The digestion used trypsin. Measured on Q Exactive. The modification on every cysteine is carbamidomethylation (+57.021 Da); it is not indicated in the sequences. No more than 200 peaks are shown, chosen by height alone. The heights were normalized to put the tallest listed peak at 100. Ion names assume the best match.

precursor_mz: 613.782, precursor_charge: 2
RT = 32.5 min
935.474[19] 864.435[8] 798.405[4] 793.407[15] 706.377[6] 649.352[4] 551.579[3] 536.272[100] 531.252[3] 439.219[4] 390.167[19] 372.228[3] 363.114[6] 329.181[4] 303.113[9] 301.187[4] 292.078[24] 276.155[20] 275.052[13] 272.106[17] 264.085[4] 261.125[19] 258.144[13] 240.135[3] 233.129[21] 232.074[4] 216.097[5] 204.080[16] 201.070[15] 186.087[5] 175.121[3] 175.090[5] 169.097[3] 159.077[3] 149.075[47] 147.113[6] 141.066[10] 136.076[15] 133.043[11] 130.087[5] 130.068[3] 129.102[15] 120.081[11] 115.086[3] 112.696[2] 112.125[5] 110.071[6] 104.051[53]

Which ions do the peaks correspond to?
147.113 = y1 +K; 276.155 = y2 +E; 439.219 = y3 +Y; 536.272 = y4 +P; 649.352 = y5 +L; 706.377 = y6 +G; 793.407 = y7 +S; 864.435 = y8 +A; 935.474 = y9 +A; 292.078 = b2 +MC; 363.114 = b3 +A; 129.102 = y1-H2O; 130.087 = y1-NH3; 258.144 = y2-H2O; 264.085 = a2; 141.066 = internal-AS-H2O; 159.077 = internal-AS; 204.080 = internal-CA-CO; 216.097 = internal-ASG; 232.074 = internal-CA; 233.129 = internal-PY-CO; 261.125 = internal-PY; 303.113 = internal-CAA; 329.181 = internal-ASGL; 390.167 = internal-PYE; 104.051 = imm(M); 133.043 = imm(C(cam)); 136.076 = imm(Y)

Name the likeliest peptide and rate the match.
1. MCAASGLPYEK, very high, 99%

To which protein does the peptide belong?
D-alanine--D-alanine ligase (ddl, S5ZV66, Treponema pedis), residues 335 to 345.

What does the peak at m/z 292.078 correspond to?
That peak, m/z 292.078, is b2: the first 2 residues (MC), charge 1+.

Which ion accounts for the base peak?
Ion: y4. m/z: 536.272. Corresponds to the last 4 residues (PYEK), charge 1+.